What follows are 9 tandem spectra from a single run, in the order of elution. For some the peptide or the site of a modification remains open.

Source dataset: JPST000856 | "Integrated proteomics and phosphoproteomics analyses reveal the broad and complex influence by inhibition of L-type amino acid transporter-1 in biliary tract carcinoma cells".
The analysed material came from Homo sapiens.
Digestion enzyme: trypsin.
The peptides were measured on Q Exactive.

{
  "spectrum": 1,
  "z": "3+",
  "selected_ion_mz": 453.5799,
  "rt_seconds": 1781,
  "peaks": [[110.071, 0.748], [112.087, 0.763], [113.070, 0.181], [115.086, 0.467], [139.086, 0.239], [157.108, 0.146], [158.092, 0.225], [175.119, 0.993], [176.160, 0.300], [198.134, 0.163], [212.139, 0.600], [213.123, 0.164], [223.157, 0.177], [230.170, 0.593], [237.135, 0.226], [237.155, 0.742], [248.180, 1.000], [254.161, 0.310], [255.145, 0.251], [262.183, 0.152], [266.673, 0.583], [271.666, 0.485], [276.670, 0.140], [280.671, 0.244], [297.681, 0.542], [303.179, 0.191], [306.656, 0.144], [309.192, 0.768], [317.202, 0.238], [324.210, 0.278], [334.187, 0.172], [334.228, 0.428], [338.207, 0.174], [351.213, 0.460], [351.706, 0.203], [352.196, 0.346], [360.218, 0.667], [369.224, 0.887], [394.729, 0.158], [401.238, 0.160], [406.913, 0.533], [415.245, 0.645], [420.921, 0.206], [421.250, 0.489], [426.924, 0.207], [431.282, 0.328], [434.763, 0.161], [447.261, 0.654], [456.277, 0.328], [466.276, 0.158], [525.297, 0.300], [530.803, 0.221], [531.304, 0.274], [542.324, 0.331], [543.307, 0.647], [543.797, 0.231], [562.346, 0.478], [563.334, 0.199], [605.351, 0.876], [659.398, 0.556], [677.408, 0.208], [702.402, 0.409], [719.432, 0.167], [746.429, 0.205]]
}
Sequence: [TMT6plex]-SS[Phospho]RPPRPPR
ID confidence: 90%
Lower-ranked matches: [TMT6plex]-S[Phospho]SRPPRPPR (10%)
The doubt is over which residue is modified.
Mods: a TMT 6/10/11-plex tag on the N-terminus and phosphorylation on S2 | Order not shown by the fragments: S2-R3, P4-R6
Ion assignments, taking the likeliest candidate: 112.087: R-NH3 immonium; 157.108: y1-H2O+; 158.092: y1-NH3+; 175.119: y1+; 230.170: whole tag; 254.161: y2-H2O+; 255.145: y2-NH3+; 271.666: b3-H3PO4++; 303.179: y5-NH3++; 317.202: b1+; 351.213: y3-H2O+; 351.706: y6-NH3++; 352.196: y3-NH3+; 360.218: y6++; 369.224: y3+; 420.921: parent-H3PO4+++; 542.324: b3-H3PO4+; 605.351: y5-NH3+; 702.402: y6-NH3+; 719.432: y6+

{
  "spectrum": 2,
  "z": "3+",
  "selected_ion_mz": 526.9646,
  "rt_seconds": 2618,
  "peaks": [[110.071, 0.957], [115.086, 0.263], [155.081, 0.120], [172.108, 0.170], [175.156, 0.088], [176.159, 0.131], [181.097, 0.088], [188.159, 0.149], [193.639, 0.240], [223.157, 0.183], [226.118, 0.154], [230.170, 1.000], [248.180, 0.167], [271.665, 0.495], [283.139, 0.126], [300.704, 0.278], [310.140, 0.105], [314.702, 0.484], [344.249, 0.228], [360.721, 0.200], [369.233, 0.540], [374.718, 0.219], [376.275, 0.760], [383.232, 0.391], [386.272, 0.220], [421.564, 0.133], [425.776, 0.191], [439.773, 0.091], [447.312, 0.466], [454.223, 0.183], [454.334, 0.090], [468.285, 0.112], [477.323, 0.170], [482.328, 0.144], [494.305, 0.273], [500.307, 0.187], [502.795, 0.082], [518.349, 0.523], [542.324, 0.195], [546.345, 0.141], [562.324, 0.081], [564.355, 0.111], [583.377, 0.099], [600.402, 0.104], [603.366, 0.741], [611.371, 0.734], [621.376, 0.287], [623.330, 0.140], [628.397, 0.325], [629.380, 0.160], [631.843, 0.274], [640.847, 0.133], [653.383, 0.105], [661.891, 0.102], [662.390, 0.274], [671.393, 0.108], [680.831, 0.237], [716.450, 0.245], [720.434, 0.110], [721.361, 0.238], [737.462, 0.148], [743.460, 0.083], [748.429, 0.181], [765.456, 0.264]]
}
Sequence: [TMT6plex]-RIEHLGS[Phospho]TK[TMT6plex]
ID confidence: 98%
Mods: a TMT 6/10/11-plex tag on the N-terminus, phosphorylation on S7 and a TMT 6/10/11-plex tag on K9 | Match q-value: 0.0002 | Order not shown by the fragments: I2-E3
Ion assignments: 110.071: H immonium; 193.639: b1++; 230.170: whole tag; 314.702: b3++; 374.718: b4-NH3++; 376.275: y1+; 383.232: b4++; 386.272: b1+; 439.773: b5++; 468.285: b6++; 477.323: y2+; 482.328: b2-NH3+; 494.305: parent-H3PO4+++; 502.795: b7-H3PO4++; 546.345: y3-H3PO4+; 600.402: a3+; 603.366: y4-H3PO4+; 611.371: b3-NH3+; 628.397: b3+; 716.450: y5-H3PO4+; 737.462: a4+; 748.429: b4-NH3+; 765.456: b4+

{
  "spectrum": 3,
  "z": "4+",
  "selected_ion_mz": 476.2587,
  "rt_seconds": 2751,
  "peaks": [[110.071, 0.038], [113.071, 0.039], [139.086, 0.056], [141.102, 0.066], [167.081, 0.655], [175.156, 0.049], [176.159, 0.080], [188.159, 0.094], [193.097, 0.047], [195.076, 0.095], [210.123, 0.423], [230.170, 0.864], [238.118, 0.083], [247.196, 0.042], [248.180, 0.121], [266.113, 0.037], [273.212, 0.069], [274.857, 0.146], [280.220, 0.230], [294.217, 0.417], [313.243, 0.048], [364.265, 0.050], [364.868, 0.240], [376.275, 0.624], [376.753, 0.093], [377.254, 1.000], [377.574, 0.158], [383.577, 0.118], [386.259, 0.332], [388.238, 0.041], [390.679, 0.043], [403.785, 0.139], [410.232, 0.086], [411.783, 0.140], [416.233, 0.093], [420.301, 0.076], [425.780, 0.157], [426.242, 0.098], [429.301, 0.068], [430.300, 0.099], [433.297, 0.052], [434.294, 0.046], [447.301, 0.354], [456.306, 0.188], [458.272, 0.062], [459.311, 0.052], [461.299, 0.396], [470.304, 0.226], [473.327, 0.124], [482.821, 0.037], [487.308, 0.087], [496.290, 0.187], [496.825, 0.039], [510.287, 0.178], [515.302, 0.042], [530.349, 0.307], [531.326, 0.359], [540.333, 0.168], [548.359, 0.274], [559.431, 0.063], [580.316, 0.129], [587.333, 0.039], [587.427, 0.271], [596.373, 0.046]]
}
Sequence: [TMT6plex]-K[TMT6plex]PS[Phospho]PAAS[Phospho]PATK[TMT6plex]
ID confidence: 95%
Mods: a TMT 6/10/11-plex tag on the N-terminus, a TMT 6/10/11-plex tag on K1, phosphorylation on S3, phosphorylation on S7 and a TMT 6/10/11-plex tag on K11 | Order not shown by the fragments: P2-S3, P4-A5, A6-P8, A9-T10
Ion assignments: 230.170: whole tag; 294.217: b1++; 376.275: y1+; 377.254: b3-H3PO4++; 425.780: b4-H3PO4++; 426.242: b3++; 459.311: y2-H2O+; 461.299: b5-H3PO4++; 510.287: b5++; 530.349: y3-H2O+; 548.359: y3+; 559.431: a1+; 580.316: b7-H3PO4++; 587.427: b1+

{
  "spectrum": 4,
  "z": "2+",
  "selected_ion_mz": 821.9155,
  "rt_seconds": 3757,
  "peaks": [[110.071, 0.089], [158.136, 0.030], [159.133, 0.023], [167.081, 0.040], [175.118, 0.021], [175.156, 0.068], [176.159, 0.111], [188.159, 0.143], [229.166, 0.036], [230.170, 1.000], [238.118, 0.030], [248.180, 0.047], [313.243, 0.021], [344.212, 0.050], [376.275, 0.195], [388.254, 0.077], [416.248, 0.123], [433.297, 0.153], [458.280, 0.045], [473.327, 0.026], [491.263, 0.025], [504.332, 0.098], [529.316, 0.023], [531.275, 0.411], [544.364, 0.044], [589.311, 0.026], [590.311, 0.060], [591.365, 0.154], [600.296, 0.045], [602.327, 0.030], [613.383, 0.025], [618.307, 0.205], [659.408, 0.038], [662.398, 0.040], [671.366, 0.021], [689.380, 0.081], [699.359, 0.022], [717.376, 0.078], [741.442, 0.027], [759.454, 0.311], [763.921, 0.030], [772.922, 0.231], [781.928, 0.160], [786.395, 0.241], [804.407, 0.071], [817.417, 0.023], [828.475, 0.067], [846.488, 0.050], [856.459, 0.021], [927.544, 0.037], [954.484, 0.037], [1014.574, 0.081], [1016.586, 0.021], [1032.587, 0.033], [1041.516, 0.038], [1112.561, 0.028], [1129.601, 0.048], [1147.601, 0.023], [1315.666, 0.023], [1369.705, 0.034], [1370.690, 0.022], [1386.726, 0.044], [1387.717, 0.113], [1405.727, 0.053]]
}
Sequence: [TMT6plex]-S[Phospho]GLAMDPASGAK[TMT6plex]
ID confidence: 85%
Lower-ranked matches: something else (15%)
Mods: a TMT 6/10/11-plex tag on the N-terminus, phosphorylation on S1 and a TMT 6/10/11-plex tag on K12 | Order not shown by the fragments: S1-D6, G10-A11
Ion assignments: 230.170: whole tag; 376.275: y1+; 504.332: y3+; 591.365: y4+; 662.398: y5+; 671.366: b5-H3PO4+; 741.442: y6-H2O+; 759.454: y6+; 772.922: parent-H3PO4++; 786.395: b6-H3PO4+; 954.484: b8-H3PO4+; 1041.516: b9-H3PO4+

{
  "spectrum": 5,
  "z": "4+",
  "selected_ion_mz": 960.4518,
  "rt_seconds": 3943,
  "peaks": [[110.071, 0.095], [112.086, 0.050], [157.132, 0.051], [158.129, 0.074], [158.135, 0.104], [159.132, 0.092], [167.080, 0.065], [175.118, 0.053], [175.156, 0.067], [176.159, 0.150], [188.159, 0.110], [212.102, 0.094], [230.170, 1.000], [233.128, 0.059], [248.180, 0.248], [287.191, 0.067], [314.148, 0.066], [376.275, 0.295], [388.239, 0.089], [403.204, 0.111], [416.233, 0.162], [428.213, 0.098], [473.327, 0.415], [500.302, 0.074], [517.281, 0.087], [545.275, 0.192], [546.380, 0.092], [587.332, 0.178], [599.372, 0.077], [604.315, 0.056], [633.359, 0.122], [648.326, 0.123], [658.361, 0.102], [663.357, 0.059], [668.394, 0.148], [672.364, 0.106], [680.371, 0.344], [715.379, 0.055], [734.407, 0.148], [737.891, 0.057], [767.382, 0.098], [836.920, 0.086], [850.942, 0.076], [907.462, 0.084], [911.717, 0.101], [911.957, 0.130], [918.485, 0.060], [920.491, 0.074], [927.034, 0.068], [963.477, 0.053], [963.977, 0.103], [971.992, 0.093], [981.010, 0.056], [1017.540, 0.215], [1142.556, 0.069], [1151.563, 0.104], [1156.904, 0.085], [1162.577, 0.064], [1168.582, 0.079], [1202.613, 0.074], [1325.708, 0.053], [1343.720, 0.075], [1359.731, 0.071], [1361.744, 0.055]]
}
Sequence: [TMT6plex]-GEELGK[TMT6plex]S[Phospho]SDLEDNRS[Phospho]EDSVRPWTC[Carbamidomethyl]PK[TMT6plex]
ID confidence: 50%
Lower-ranked matches: [TMT6plex]-GEELGK[TMT6plex]SS[Phospho]DLEDNRS[Phospho]EDSVRPWTC[Carbamidomethyl]PK[TMT6plex] (40%)
The doubt is over which residue is modified.
Ion assignments, taking the likeliest candidate: 112.086: R-NH3 immonium; 230.170: whole tag; 287.191: b1+; 376.275: y1+; 388.239: a2+; 416.233: b2+; 473.327: y2+; 517.281: a3+; 545.275: b3+; 587.332: y7++; 633.359: y3+; 658.361: b4+; 672.364: b9-H3PO4++; 680.371: y9++; 715.379: b5+; 734.407: y4+; 737.891: y10++; 836.920: y12-H3PO4++; 850.942: b12-H3PO4++; 920.491: y5+; 971.992: y14-H3PO4++; 1017.540: y6+; 1343.720: b9-H3PO4+; 1359.731: y9+

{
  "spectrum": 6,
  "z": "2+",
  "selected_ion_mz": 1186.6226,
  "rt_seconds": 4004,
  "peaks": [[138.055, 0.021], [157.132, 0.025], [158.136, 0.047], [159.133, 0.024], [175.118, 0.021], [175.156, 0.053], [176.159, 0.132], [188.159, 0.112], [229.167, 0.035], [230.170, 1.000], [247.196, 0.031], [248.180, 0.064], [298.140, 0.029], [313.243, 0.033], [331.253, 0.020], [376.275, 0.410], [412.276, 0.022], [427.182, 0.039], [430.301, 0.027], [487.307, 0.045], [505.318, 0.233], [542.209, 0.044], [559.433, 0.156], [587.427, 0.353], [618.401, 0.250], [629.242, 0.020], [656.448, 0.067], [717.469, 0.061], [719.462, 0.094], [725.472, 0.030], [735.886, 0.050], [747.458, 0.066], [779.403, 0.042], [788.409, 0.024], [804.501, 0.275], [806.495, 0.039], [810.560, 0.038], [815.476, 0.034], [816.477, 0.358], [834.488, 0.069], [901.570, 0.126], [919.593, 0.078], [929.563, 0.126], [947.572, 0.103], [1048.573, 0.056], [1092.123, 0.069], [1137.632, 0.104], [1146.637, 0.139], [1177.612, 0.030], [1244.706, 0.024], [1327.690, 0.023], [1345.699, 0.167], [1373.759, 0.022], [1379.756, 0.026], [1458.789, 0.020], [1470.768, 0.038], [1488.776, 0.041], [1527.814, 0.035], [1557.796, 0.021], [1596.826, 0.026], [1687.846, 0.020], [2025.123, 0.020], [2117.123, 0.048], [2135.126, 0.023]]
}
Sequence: [TMT6plex]-K[TMT6plex]C[Carbamidomethyl]S[Phospho]LPAEEDSVLEK[TMT6plex]
ID confidence: 99%
Mods: a TMT 6/10/11-plex tag on the N-terminus, a TMT 6/10/11-plex tag on K1, carbamidomethylation on C2, phosphorylation on S3 and a TMT 6/10/11-plex tag on K14 | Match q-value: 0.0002 | Order not shown by the fragments: P5-A6, E8-D9
Ion assignments: 230.170: whole tag; 298.140: internal-PAE; 376.275: y1+; 427.182: internal-PAEE; 487.307: y2-H2O+; 505.318: y2+; 542.209: internal-PAEED; 559.433: a1+; 587.427: b1+; 618.401: y3+; 629.242: internal-PAEEDS; 717.469: y4+; 719.462: a2+; 735.886: b9-H3PO4++; 747.458: b2+; 779.403: b10-H3PO4++; 804.501: y5+; 816.477: b3-H3PO4+; 929.563: b4-H3PO4+; 1048.573: y7+; 1137.632: parent-H3PO4++; 1177.612: y8+; 1327.690: y10-H2O+; 1345.699: y10+; 1458.789: y11+; 1470.768: b9-H3PO4+; 1527.814: y12-H3PO4+; 1557.796: b10-H3PO4+; 1687.846: y13-H3PO4+

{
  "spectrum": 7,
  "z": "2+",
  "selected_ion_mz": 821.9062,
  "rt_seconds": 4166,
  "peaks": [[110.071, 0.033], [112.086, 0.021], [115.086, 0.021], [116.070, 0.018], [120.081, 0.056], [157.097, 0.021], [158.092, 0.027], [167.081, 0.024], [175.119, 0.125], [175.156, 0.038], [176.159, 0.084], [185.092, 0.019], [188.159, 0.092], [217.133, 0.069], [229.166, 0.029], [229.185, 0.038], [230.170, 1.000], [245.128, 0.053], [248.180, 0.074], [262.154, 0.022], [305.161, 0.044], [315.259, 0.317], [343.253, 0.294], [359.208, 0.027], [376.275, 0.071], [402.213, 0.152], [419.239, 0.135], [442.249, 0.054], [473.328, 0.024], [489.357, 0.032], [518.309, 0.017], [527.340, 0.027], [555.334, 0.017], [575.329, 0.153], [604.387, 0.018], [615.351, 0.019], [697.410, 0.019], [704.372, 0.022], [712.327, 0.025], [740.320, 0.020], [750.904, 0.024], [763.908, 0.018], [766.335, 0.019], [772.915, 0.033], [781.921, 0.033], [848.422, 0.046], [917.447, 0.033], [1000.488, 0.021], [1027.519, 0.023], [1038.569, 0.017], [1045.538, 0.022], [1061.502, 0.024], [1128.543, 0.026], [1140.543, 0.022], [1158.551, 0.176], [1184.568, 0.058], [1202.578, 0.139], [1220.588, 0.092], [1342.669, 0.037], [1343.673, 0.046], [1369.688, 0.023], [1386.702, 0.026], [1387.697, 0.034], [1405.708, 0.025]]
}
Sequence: [TMT6plex]-LPSTS[Phospho]GSEGVPFR
ID confidence: 80%
Lower-ranked matches: [TMT6plex]-LPST[Phospho]SGSEGVPFR (15%)
The doubt is over which residue is modified.
Ion assignments, taking the likeliest candidate: 112.086: R-NH3 immonium; 120.081: F immonium; 158.092: y1-NH3+; 175.119: y1+; 230.170: whole tag; 305.161: y2-NH3+; 315.259: a1+; 343.253: b1+; 402.213: y3-NH3+; 419.239: y3+; 518.309: y4+; 527.340: b3+; 575.329: y5+; 697.410: b5-H3PO4+; 704.372: y6+; 772.915: parent-H3PO4++; 848.422: y8+; 917.447: y9-H3PO4+; 1027.519: b9-H3PO4+; 1202.578: y12-H3PO4+

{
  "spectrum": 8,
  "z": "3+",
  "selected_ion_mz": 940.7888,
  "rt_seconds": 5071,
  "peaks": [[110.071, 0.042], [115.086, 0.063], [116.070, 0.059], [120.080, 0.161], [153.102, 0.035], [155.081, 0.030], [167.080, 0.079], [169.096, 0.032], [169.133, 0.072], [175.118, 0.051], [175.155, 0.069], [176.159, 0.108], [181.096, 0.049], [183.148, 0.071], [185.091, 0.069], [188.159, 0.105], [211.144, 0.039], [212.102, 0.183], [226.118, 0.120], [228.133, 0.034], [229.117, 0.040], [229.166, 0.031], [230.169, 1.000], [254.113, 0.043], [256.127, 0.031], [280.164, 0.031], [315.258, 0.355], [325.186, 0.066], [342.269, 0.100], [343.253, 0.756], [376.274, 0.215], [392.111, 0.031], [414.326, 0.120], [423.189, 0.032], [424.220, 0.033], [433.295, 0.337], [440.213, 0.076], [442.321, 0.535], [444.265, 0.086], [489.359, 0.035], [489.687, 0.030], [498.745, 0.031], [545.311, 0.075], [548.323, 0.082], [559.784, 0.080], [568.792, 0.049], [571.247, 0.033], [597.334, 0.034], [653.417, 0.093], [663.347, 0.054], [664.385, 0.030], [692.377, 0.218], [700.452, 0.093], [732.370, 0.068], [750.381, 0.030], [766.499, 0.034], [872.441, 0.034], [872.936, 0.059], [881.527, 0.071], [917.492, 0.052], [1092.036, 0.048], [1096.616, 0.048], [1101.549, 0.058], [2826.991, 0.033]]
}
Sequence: [TMT6plex]-IVPNIDAGSIIS[Phospho]DT[Phospho]ERSDDGK[TMT6plex]
ID confidence: 70%
Lower-ranked matches: [TMT6plex]-IVPNIDAGSIIS[Phospho]DTERS[Phospho]DDGK[TMT6plex] (20%)
The doubt is over which residue is modified.
Ion assignments, taking the likeliest candidate: 212.102: internal-PN; 228.133: internal-NI; 229.117: internal-ID; 230.169: whole tag; 315.258: a1+; 325.186: internal-PNI; 343.253: b1+; 376.274: y1+; 414.326: a2+; 433.295: y2+; 440.213: internal-PNID; 442.321: b2+; 548.323: y3+; 559.784: y8-H3PO4++; 653.417: b4+; 663.347: y4+; 732.370: y5-H2O+; 750.381: y5+; 766.499: b5+; 881.527: b6+; 1096.616: b9+

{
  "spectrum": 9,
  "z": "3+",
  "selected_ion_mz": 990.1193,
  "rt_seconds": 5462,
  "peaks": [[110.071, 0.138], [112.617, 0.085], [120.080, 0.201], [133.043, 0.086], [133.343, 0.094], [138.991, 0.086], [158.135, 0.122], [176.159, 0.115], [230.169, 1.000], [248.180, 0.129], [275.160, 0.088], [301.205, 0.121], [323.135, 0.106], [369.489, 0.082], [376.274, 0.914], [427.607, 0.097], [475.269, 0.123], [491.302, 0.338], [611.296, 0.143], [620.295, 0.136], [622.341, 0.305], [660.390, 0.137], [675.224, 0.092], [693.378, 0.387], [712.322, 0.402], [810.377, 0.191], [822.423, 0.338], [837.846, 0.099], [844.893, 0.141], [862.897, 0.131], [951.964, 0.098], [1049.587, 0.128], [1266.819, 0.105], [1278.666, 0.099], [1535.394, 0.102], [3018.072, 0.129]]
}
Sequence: [TMT6plex]-ASSARHSS[Phospho]EDS[Phospho]DITSLIEAMDK[TMT6plex]
ID confidence: 15%
Lower-ranked matches: [TMT6plex]-ASSARHS[Phospho]SEDS[Phospho]DITSLIEAMDK[TMT6plex] (15%); [TMT6plex]-ASSARHSS[Phospho]EDSDIT[Phospho]SLIEAMDK[TMT6plex] (10%); [TMT6plex]-ASSARHS[Phospho]SEDSDIT[Phospho]SLIEAMDK[TMT6plex] (10%); something else (50%)
The doubt is over which residue is modified.
Ion assignments, taking the likeliest candidate: 110.071: H immonium; 230.169: whole tag; 301.205: b1+; 376.274: y1+; 475.269: b3+; 491.302: y2+; 620.295: b10-H3PO4++; 622.341: y3+; 693.378: y4+; 822.423: y5+